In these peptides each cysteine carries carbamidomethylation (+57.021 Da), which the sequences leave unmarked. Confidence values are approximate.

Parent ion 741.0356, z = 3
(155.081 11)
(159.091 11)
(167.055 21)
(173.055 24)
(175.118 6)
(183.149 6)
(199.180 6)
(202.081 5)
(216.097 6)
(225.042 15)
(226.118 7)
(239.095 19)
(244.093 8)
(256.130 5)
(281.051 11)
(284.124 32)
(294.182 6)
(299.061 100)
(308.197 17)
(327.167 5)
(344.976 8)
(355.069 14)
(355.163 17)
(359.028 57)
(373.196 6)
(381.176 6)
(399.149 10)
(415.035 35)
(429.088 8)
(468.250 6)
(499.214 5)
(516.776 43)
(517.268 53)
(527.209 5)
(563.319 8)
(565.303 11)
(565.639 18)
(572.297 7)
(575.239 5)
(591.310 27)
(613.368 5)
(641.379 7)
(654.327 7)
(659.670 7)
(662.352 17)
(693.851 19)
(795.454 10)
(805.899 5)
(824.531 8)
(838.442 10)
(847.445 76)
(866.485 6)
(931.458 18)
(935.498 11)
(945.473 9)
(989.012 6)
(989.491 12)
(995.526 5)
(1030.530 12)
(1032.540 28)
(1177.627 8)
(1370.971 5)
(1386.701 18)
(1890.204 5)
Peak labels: nothing assigned
Potential peptides: unidentified
Precursor neutral mass: 2220.085 Da

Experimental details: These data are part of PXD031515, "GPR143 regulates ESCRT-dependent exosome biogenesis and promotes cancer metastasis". Organism of origin: Homo sapiens. Acquisition instrument: Q Exactive.